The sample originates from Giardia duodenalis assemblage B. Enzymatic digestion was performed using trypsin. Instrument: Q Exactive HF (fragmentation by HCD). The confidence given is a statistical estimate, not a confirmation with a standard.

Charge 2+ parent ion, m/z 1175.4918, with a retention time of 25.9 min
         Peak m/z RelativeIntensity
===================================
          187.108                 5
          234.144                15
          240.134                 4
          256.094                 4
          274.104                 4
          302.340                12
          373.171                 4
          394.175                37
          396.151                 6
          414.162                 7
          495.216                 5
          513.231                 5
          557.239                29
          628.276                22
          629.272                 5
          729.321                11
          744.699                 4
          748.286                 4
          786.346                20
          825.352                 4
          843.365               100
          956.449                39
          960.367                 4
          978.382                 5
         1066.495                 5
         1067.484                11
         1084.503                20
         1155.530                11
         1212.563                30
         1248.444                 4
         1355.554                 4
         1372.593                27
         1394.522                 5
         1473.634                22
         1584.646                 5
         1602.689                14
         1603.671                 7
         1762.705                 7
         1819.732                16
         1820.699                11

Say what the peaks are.
y8	843.365
y9	956.449
y3	394.175
y12	1212.563
y4	557.239
y13	1372.593
y5	628.276
y14	1473.634
y10	1084.503
y7	786.346
y17	1819.732
y2	234.144
y15	1602.689
y11	1155.530
y10-17	1067.484
y6	729.321
y16	1762.705
b2	187.108
b14	1394.522
b6-18	513.231
b10	978.382
y10-18	1066.495
y8-18	825.352
internal-SAD	274.104
b13-18	1248.444
b10-18	960.367
b8	748.286
y13-17	1355.554
internal-SAD-18	256.094
b4	373.171
b3-18	240.134

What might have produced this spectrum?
{"VSADGTGC[Carbamidomethyl]ETC[Carbamidomethyl]GAQIGGTAYC[Carbamidomethyl]SK": "confident"}

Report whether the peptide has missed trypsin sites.
Count: 0.

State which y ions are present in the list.
y2, y3, y4, y5, y6, y7, y8, y9, y10, y11, y12, y13, y14, y15, y16 and y17.

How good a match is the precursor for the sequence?
Expected m/z 1175.4908; deviation +0.8 ppm.

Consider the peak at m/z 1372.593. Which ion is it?
You are looking at y13 at m/z 1372.593, which corresponds to the last 13 residues (CGAQIGGTAYCSK), charge 1+.